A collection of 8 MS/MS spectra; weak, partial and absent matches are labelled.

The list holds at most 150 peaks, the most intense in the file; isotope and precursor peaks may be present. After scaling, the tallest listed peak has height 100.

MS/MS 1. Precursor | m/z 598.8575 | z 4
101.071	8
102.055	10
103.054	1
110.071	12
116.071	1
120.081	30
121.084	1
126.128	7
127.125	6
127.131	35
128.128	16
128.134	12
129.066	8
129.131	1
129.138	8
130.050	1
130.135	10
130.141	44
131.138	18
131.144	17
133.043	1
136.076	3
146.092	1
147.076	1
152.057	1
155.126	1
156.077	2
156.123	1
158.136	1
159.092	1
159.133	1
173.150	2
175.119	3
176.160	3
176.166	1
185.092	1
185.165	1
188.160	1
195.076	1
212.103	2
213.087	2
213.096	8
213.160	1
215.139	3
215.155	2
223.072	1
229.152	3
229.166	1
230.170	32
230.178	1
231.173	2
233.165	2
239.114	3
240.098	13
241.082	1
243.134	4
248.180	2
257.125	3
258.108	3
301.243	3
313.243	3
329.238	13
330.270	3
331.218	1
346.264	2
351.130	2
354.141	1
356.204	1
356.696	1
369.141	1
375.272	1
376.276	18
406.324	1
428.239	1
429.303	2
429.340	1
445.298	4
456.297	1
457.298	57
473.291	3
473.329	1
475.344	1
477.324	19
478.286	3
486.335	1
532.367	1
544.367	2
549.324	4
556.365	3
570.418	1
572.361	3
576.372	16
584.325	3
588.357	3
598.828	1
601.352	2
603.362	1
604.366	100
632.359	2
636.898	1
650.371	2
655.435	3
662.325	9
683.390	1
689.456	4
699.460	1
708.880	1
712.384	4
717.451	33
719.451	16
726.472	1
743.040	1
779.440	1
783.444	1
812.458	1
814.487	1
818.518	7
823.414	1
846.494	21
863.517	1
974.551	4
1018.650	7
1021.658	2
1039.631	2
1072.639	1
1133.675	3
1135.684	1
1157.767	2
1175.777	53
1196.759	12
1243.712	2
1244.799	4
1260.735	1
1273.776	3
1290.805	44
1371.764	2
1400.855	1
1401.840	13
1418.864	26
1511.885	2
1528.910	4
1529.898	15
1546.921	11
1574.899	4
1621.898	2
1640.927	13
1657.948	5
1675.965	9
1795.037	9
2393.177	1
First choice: (tmt)-VQFLEQQN(deam)K(tmt)VLETK(tmt) 95% or (tmt)-VQFLEQQ(deam)NK(tmt)VLETK(tmt) 5%
Positional isomers that this scan does not fully resolve.
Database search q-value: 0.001 | Organism: Homo sapiens | Neutral mass: 2391.401 Da
Annotation for the first candidate:
* 101.07 = imm(Q)
* 102.06 = imm(E)
* 120.08 = imm(F)
* 121.08 = imm(F) isotope
* 126.13 = reporter
* 127.13 = reporter
* 127.13 = reporter
* 128.13 = reporter
* 128.13 = reporter
* 129.13 = reporter
* 129.14 = reporter
* 130.14 = reporter
* 130.14 = reporter
* 131.14 = reporter
* 131.14 = reporter
* 185.17 = internal VL-CO
* 213.16 = internal VL
* 215.14 = internal LE-CO
* 230.17 = tag ion
* 231.17 = tag ion isotope
* 240.10 = internal EQ-H2O
* 243.13 = internal LE
* 257.13 = internal QQ
* 258.11 = internal EQ
* 301.24 = a1
* 329.24 = b1
* 376.28 = y1
* 429.30 = a2
* 445.30 = internal N(deam)K(tmt)-CO
* 457.30 = b2
* 473.29 = internal N(deam)K(tmt)
* 477.32 = y2
* 570.42 = internal K(tmt)VL
* 572.36 = internal N(deam)K(tmt)V
* 576.37 = a3
* 588.36 = y3-H2O
* 601.35 = internal QN(deam)K(tmt)
* 604.37 = b3
* 636.90 = y7-H2O 2+
* 689.46 = a4
* 699.46 = internal K(tmt)VLE
* 717.45 = b4
* 719.45 = y4
* 779.44 = b9-NH3 2+
* 818.52 = y5
* 846.49 = b5
* 974.55 = b6
* 1157.77 = y6-H2O
* 1175.78 = y6
* 1273.78 = y7-NH3
* 1290.81 = y7
* 1400.86 = y8-H2O
* 1401.84 = y8-NH3
* 1418.86 = y8
* 1528.91 = y9-H2O
* 1529.90 = y9-NH3
* 1546.92 = y9
* 1574.90 = b9
* 1657.95 = y10-H2O
* 1675.97 = y10

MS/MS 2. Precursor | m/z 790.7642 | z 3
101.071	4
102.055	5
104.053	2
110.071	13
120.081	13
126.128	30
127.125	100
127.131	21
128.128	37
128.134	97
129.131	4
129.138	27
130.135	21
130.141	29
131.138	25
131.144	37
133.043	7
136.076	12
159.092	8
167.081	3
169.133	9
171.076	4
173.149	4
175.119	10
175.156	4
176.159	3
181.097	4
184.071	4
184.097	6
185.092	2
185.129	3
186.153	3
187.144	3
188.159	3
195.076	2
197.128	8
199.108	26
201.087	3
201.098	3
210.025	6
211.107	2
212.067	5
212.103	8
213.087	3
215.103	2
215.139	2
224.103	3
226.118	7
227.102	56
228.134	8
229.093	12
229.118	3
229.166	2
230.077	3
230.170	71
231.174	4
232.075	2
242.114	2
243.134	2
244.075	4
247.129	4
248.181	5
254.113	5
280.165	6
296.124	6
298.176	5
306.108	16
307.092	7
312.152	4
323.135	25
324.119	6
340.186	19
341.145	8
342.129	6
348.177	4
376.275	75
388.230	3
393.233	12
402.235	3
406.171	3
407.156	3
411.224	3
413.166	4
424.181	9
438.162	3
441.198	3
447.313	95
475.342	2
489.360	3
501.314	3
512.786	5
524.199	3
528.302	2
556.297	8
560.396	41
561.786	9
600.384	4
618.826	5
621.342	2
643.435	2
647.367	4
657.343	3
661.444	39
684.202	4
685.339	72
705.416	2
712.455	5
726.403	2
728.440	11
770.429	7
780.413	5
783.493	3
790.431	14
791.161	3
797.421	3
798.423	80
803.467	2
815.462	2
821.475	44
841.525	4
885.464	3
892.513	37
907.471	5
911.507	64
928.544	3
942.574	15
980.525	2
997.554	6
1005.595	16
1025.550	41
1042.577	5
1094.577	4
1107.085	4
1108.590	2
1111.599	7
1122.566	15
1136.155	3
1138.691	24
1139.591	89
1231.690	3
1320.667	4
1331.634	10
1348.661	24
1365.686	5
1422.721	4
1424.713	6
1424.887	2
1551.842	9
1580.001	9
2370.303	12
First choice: (tmt)-YYEILNNPELAC(cam)TLAK(tmt) 99%
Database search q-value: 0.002 | Organism: Homo sapiens | Neutral mass: 2369.271 Da | Termini: one end was not made by the enzyme
Annotation:
* 102.06 = imm(E)
* 126.13 = reporter
* 127.13 = reporter
* 127.13 = reporter
* 128.13 = reporter
* 128.13 = reporter
* 129.13 = reporter
* 129.14 = reporter
* 130.14 = reporter
* 130.14 = reporter
* 131.14 = reporter
* 131.14 = reporter
* 133.04 = imm(C(cam))
* 136.08 = imm(Y)
* 185.13 = internal LA
* 187.14 = internal TL-CO
* 197.13 = internal TL-H2O
* 199.11 = internal PE-CO
* 201.10 = internal NN-CO
* 212.10 = internal NP
* 215.14 = internal TL
* 227.10 = internal PE
* 228.13 = internal LN
* 229.09 = internal NN
* 230.17 = tag ion
* 231.17 = tag ion isotope
* 232.08 = internal AC(cam)
* 243.13 = internal EI
* 323.14 = internal NPE-H2O
* 340.19 = internal PEL
* 341.15 = internal NPE
* 376.28 = y1
* 393.23 = b1
* 402.24 = y5-H2O 2+
* 411.22 = internal PELA
* 447.31 = y2
* 528.30 = a2
* 556.30 = b2
* 560.40 = y3
* 643.44 = y4-H2O
* 657.34 = a3
* 661.44 = y4
* 685.34 = b3
* 770.43 = a4
* 780.41 = b4-H2O
* 798.42 = b4
* 803.47 = y5-H2O
* 821.48 = y5
* 892.51 = y6
* 911.51 = b5
* 980.53 = y15-H2O 2+
* 997.55 = a6
* 1005.60 = y7
* 1025.55 = b6
* 1111.60 = a7
* 1122.57 = b7-NH3
* 1139.59 = b7
* 1231.69 = y9
* 1348.66 = b9-NH3
* 1365.69 = b9

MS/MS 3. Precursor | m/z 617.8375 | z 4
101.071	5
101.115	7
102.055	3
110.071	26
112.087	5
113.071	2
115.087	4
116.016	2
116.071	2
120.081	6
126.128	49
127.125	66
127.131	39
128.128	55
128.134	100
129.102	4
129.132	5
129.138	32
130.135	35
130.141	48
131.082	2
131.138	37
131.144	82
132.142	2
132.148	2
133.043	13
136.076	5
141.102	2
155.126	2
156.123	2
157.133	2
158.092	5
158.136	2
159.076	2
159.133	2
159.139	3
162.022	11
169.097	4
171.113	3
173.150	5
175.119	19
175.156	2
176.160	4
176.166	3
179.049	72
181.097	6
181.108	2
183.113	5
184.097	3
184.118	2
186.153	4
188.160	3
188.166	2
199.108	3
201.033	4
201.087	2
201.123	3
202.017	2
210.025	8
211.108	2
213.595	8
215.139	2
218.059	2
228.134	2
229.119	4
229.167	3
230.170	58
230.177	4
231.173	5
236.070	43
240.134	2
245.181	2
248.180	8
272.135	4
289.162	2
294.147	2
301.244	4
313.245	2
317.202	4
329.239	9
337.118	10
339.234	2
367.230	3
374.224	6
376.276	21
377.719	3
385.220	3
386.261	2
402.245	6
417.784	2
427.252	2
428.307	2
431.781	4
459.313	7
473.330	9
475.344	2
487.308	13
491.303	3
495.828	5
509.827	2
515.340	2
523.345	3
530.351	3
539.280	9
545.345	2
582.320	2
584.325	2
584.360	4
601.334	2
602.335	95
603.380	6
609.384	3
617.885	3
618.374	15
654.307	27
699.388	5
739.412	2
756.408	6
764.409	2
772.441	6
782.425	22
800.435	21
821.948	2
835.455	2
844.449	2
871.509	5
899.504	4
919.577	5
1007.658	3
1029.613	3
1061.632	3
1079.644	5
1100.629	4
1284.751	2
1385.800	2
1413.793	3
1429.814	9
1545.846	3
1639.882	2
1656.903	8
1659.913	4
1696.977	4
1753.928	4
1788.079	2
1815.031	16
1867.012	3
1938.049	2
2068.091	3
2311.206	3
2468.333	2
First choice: (tmt)-HGDDLRN(deam)TK(tmt)QEIAEINR 90% or (tmt)-HGDDLRNTK(tmt)Q(deam)EIAEINR 5%
Positional isomers that this scan does not fully resolve.
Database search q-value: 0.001 | Neutral mass: 2467.321 Da
Annotation for the first candidate:
* 101.07 = imm(Q)
* 102.06 = imm(E)
* 110.07 = imm(H)
* 112.09 = imm(R-NH3)
* 126.13 = reporter
* 127.13 = reporter
* 127.13 = reporter
* 128.13 = reporter
* 128.13 = reporter
* 129.13 = reporter
* 129.14 = reporter
* 130.14 = reporter
* 130.14 = reporter
* 131.14 = reporter
* 131.14 = reporter
* 132.14 = reporter isotope
* 132.15 = reporter isotope
* 158.09 = y1-NH3
* 175.12 = y1
* 230.17 = tag ion
* 231.17 = tag ion isotope
* 272.14 = y2-NH3
* 289.16 = y2
* 339.23 = a1
* 367.23 = b1
* 385.22 = y3-NH3
* 402.25 = y3
* 539.28 = b3
* 654.31 = b4
* 844.45 = y7
* 899.50 = y13-NH3 2+
* 1413.79 = y10-NH3
* 1545.85 = y11
* 1753.93 = b11
* 1815.03 = y13
* 1867.01 = b12
* 1938.05 = b13
* 2468.33 = precursor

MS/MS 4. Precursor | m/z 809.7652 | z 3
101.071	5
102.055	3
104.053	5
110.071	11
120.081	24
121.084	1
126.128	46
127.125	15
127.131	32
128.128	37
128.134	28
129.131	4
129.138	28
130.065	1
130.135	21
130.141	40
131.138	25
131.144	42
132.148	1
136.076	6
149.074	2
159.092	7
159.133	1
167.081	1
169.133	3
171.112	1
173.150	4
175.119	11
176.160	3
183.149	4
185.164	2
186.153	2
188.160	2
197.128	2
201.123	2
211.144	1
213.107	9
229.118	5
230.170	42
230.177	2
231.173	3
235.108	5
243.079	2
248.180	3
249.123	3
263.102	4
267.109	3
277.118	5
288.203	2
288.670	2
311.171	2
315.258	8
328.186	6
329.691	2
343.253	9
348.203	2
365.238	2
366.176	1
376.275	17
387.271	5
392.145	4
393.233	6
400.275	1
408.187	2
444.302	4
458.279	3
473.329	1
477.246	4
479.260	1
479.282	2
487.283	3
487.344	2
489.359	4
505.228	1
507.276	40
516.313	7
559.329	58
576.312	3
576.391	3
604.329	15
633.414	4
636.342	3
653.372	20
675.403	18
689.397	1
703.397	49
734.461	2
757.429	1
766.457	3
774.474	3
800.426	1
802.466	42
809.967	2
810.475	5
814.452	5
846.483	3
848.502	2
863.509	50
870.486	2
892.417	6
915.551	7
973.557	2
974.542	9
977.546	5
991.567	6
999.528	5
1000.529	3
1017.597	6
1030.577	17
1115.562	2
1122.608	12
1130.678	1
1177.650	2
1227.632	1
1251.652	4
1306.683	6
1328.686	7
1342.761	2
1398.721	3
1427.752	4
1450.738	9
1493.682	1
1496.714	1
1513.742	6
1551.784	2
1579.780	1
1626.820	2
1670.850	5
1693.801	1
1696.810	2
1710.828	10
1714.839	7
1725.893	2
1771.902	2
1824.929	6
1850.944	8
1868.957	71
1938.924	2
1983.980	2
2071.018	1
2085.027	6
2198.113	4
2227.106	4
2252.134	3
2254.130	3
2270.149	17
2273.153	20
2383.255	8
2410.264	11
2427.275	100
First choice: (tmt)-LTDPTGWVTIDENTGSIK(tmt) + a sodium ion in place of a proton (+21.982 Da) (site open) 90%
Organism: Homo sapiens | Neutral mass: 2426.274 Da
Annotation:
* 102.06 = imm(E)
* 126.13 = reporter
* 127.13 = reporter
* 127.13 = reporter
* 128.13 = reporter
* 128.13 = reporter
* 129.13 = reporter
* 129.14 = reporter
* 130.14 = reporter
* 130.14 = reporter
* 131.14 = reporter
* 131.14 = reporter
* 132.15 = reporter isotope
* 159.09 = imm(W)
* 230.17 = tag ion
* 231.17 = tag ion isotope
* 315.26 = a1
* 343.25 = b1
* 376.28 = y1
* 444.30 = b2
* 489.36 = y2
* 559.33 = b3
* 576.39 = y3
* 633.41 = y4
* 734.46 = y5
* 757.43 = b5
* 814.45 = b6
* 848.50 = y6
* 977.55 = y7
* 1227.63 = y9
* 1328.69 = y10
* 1427.75 = y11
* 1450.74 = b11
* 1551.78 = a12
* 1579.78 = b12
* 1670.85 = y13
* 1771.90 = y14
* 1850.94 = y15-H2O
* 1868.96 = y15
* 1938.92 = b16
* 1983.98 = y16
* 2085.03 = y17
* 2427.28 = precursor

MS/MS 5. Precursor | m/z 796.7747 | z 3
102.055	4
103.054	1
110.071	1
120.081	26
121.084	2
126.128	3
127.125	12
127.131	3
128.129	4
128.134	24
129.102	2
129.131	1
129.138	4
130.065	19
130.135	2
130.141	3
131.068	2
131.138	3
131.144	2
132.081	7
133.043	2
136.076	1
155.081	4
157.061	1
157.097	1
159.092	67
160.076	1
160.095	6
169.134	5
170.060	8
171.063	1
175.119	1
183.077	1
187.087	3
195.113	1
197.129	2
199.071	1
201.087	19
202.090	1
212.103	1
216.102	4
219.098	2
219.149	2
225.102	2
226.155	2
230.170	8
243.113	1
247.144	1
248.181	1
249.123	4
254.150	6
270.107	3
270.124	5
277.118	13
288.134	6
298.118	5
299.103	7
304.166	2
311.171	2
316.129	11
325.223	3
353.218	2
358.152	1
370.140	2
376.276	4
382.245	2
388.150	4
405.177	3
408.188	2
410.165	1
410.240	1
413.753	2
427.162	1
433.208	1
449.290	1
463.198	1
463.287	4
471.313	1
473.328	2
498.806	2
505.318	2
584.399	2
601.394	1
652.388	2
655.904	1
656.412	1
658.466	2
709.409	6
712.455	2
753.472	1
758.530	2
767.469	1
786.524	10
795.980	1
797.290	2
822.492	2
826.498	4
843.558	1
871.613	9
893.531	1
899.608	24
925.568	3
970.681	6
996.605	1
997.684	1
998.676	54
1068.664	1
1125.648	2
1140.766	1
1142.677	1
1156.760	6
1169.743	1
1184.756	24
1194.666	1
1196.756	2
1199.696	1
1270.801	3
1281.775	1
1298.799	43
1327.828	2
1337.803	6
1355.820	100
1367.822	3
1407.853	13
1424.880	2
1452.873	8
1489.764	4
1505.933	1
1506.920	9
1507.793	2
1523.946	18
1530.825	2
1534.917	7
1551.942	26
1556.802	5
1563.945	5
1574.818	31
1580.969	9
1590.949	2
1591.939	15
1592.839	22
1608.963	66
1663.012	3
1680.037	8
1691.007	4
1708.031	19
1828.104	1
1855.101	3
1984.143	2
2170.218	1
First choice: (tmt)-AK(tmt)QIVWNGPVGVFEWEA 99%
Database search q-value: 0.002 | Organism: Homo sapiens | Neutral mass: 2387.302 Da | Termini: one end was not made by the enzyme
Annotation:
* 102.06 = imm(E)
* 120.08 = imm(F)
* 121.08 = imm(F) isotope
* 126.13 = reporter
* 127.13 = reporter
* 127.13 = reporter
* 128.13 = reporter
* 128.13 = reporter
* 129.10 = internal VG-CO
* 129.13 = reporter
* 129.14 = reporter
* 130.14 = reporter
* 130.14 = reporter
* 131.14 = reporter
* 131.14 = reporter
* 155.08 = internal GP
* 157.10 = internal VG
* 159.09 = imm(W)
* 160.10 = imm(W) isotope
* 169.13 = internal PV-CO
* 197.13 = internal PV
* 201.09 = y2-H2O
* 202.09 = y2-H2O isotope
* 219.10 = y2
* 219.15 = internal VF-CO
* 230.17 = tag ion
* 247.14 = internal VF
* 249.12 = internal FE-CO
* 254.15 = internal GPV
* 277.12 = internal FE
* 288.13 = internal EW-CO
* 298.12 = internal EW-H2O
* 304.17 = internal GVF
* 311.17 = internal GPVG
* 316.13 = internal EW
* 353.22 = internal PVGV
* 358.15 = internal WNG
* 405.18 = y3
* 433.21 = internal GVFE
* 463.20 = internal FEW
* 658.47 = b2
* 758.53 = a3
* 767.47 = b10-H2O 2+
* 786.52 = b3
* 871.61 = a4
* 899.61 = b4
* 970.68 = a5
* 998.68 = b5
* 1156.76 = a6
* 1184.76 = b6
* 1194.67 = precursor 2+
* 1270.80 = a7
* 1281.78 = b7-NH3
* 1298.80 = b7
* 1327.83 = a8
* 1337.80 = b8-H2O
* 1355.82 = b8
* 1424.88 = a9
* 1452.87 = b9
* 1523.95 = a10
* 1534.92 = b10-NH3
* 1551.94 = b10
* 1580.97 = a11
* 1590.95 = b11-H2O
* 1591.94 = b11-NH3
* 1608.96 = b11
* 1680.04 = a12
* 1691.01 = b12-NH3
* 1708.03 = b12
* 1855.10 = b13
* 1984.14 = b14
* 2170.22 = b15

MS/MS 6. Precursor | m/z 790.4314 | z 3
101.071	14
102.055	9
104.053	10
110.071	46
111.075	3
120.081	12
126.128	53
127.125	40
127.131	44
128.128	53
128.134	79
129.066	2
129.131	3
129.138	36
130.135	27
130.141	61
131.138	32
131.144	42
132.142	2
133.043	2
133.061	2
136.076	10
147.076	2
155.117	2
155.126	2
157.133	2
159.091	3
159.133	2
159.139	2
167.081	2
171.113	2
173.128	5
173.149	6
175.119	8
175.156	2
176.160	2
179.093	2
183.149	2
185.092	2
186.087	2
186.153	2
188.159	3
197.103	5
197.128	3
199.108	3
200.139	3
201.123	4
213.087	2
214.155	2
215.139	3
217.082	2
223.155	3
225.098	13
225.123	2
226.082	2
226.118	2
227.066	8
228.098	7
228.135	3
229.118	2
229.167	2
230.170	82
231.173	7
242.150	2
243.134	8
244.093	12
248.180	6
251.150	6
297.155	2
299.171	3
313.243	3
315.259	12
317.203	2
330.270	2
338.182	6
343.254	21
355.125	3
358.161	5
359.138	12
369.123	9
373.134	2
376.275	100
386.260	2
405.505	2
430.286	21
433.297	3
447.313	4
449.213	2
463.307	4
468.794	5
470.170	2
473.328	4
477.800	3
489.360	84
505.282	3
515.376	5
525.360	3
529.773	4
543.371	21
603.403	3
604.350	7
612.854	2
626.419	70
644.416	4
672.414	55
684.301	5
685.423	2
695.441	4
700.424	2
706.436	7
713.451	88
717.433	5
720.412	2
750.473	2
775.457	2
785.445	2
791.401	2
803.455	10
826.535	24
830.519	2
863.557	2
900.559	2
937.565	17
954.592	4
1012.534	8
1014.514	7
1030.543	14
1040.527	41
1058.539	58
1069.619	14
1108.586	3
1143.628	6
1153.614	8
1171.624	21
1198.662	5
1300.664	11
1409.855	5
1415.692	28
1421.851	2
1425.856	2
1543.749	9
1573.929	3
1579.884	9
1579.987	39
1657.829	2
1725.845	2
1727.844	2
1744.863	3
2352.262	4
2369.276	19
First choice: (tmt)-ISIEMN(-nh3)GTLEDQLSHLK(tmt) 70% or another sequence or form 30%
Neutral mass: 2368.272 Da
Annotation:
* 101.07 = imm(Q)
* 102.06 = imm(E)
* 104.05 = imm(M)
* 110.07 = imm(H)
* 111.08 = imm(H) isotope
* 126.13 = reporter
* 127.13 = reporter
* 127.13 = reporter
* 128.13 = reporter
* 128.13 = reporter
* 129.13 = reporter
* 129.14 = reporter
* 130.14 = reporter
* 130.14 = reporter
* 131.14 = reporter
* 131.14 = reporter
* 132.14 = reporter isotope
* 173.13 = internal SI-CO
* 197.10 = internal SH-CO
* 197.13 = internal TL-H2O
* 201.12 = internal SI
* 214.16 = internal QL-CO
* 215.14 = internal TL
* 223.16 = internal HL-CO
* 225.10 = internal SH
* 225.12 = internal IE-H2O
* 230.17 = tag ion
* 231.17 = tag ion isotope
* 242.15 = internal QL
* 243.13 = internal IE
* 244.09 = internal DQ
* 251.15 = internal HL
* 315.26 = a1
* 338.18 = internal LSH
* 343.25 = b1
* 355.13 = internal EDQ-H2O
* 358.16 = internal LED
* 373.13 = internal EDQ
* 376.28 = y1
* 430.29 = b2
* 468.79 = y6-H2O 2+
* 477.80 = y6 2+
* 489.36 = y2
* 515.38 = a3
* 525.36 = b3-H2O
* 543.37 = b3
* 626.42 = y3
* 644.42 = a4
* 672.41 = b4
* 695.44 = y4-H2O
* 713.45 = y4
* 775.46 = a5
* 785.45 = b5-H2O
* 803.46 = b5
* 826.54 = y5
* 937.57 = y6-NH3
* 954.59 = y6
* 1030.54 = a8
* 1040.53 = b8-H2O
* 1058.54 = b8
* 1069.62 = y7
* 1143.63 = a9
* 1153.61 = b9-H2O
* 1171.62 = b9
* 1198.66 = y8
* 1300.66 = b10
* 1415.69 = b11
* 1543.75 = b12
* 1725.85 = b14-H2O
* 2369.28 = precursor

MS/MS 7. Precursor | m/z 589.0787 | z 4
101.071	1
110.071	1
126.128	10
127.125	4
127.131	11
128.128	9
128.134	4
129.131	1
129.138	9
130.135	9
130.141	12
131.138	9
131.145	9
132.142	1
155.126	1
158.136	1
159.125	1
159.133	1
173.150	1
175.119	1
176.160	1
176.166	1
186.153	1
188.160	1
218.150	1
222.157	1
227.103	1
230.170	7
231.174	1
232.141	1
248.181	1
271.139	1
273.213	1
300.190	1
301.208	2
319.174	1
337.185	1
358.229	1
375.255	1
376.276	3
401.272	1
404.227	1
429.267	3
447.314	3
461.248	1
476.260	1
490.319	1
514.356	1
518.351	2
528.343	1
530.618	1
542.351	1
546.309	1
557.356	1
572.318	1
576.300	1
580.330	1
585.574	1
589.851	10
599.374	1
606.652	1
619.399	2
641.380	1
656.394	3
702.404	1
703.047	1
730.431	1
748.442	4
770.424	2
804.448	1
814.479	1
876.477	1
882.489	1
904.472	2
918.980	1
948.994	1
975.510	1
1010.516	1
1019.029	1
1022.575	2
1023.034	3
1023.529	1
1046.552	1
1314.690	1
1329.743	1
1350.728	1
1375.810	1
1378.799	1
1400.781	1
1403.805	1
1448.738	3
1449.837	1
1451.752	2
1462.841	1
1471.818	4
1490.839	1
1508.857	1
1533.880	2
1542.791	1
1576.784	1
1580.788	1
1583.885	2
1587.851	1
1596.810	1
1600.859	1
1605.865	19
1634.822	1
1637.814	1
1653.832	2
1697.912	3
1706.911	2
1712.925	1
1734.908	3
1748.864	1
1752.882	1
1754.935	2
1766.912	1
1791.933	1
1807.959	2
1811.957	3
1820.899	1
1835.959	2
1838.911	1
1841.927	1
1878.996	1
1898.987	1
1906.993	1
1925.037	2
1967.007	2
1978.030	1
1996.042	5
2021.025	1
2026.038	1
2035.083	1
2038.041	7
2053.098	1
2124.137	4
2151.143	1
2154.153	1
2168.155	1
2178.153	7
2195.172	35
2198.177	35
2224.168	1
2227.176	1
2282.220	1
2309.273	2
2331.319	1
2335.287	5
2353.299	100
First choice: (tmt)-AQLGGPEAAK(tmt)SDETAAK(tmt) with a sodium ion in place of a proton (+21.982 Da) (unlocalised) 90%
Organism: Homo sapiens | Neutral mass: 2352.286 Da
Annotation:
* 101.07 = imm(Q)
* 126.13 = reporter
* 127.13 = reporter
* 127.13 = reporter
* 128.13 = reporter
* 128.13 = reporter
* 129.13 = reporter
* 129.14 = reporter
* 130.14 = reporter
* 130.14 = reporter
* 131.14 = reporter
* 131.15 = reporter
* 132.14 = reporter isotope
* 230.17 = tag ion
* 231.17 = tag ion isotope
* 273.21 = a1
* 301.21 = b1
* 376.28 = y1
* 401.27 = a2
* 429.27 = b2
* 447.31 = y2
* 514.36 = a3
* 518.35 = y3
* 542.35 = b3
* 599.37 = b4
* 619.40 = y4
* 656.39 = b5
* 702.40 = b10 2+
* 730.43 = y5-H2O
* 748.44 = y5
* 876.48 = a7
* 904.47 = b7
* 975.51 = b8
* 1046.55 = b9
* 1375.81 = a10
* 1378.80 = y9
* 1403.81 = b10
* 1449.84 = y10
* 1462.84 = a11
* 1490.84 = b11
* 1587.85 = b12-H2O
* 1600.86 = y11
* 1605.87 = b12
* 1697.91 = y12
* 1706.91 = a13
* 1734.91 = b13
* 1754.94 = y13
* 1807.96 = a14
* 1811.96 = y14
* 1835.96 = b14
* 1879.00 = a15
* 1906.99 = b15
* 1925.04 = y15
* 1978.03 = b16
* 2035.08 = y16-H2O
* 2053.10 = y16
* 2353.30 = precursor

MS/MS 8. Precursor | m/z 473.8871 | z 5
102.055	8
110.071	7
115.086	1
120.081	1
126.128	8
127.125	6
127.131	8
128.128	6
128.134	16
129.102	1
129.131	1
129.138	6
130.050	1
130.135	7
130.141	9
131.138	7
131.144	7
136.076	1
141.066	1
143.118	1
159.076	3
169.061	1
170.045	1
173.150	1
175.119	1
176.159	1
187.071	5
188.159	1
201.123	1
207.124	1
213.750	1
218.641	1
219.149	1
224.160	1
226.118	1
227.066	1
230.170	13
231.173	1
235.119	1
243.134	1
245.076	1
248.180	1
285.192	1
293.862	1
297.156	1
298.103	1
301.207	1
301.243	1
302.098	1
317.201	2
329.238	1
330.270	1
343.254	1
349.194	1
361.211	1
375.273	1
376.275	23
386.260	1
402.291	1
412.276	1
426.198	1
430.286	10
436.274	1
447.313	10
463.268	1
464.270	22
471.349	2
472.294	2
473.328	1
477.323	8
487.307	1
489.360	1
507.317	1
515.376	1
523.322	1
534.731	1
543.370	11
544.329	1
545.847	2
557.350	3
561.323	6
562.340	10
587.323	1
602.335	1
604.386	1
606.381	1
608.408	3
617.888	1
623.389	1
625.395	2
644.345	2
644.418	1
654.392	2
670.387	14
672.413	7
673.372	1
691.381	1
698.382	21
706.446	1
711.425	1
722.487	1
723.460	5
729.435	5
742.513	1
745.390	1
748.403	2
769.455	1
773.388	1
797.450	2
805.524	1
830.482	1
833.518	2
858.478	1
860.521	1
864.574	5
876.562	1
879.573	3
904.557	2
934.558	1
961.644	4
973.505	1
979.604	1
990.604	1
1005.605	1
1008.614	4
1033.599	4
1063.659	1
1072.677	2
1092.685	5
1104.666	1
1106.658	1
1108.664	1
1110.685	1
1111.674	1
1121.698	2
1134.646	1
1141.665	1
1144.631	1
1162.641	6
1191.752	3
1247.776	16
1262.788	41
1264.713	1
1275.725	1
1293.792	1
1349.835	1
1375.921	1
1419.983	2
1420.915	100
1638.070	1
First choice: LK(tmt)HPQAEEIEK(tmt)DIK(tmt) 90%
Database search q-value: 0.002 | Organism: Homo sapiens | Neutral mass: 2364.399 Da
Annotation:
* 102.06 = imm(E)
* 110.07 = imm(H)
* 126.13 = reporter
* 127.13 = reporter
* 127.13 = reporter
* 128.13 = reporter
* 128.13 = reporter
* 129.13 = reporter
* 129.14 = reporter
* 130.14 = reporter
* 130.14 = reporter
* 131.14 = reporter
* 131.14 = reporter
* 230.17 = tag ion
* 231.17 = tag ion isotope
* 376.28 = y1
* 471.35 = b2
* 489.36 = y2
* 545.85 = y5 2+
* 604.39 = y3
* 608.41 = b3
* 805.52 = a5
* 833.52 = b5
* 876.56 = a6
* 904.56 = b6
* 961.64 = y4
* 1005.61 = a7
* 1033.60 = b7
* 1072.68 = y5-H2O
* 1134.65 = a8
* 1144.63 = b8-H2O
* 1162.64 = b8
* 1275.73 = b9

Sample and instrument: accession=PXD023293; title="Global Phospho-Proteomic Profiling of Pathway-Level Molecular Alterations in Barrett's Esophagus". The sample derives from Homo sapiens. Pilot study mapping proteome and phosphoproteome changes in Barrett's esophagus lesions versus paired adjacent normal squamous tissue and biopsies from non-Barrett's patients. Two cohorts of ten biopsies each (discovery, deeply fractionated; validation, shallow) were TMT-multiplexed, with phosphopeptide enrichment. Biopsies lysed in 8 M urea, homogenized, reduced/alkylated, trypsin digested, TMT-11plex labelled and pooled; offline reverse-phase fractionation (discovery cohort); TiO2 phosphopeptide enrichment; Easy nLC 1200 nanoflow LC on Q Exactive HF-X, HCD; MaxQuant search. Digestion of the proteins employed trypsin. Run on Q Exactive HF-X. These are deconvoluted peaks, so an ion of higher charge, the precursor included, can appear at its 1+ m/z.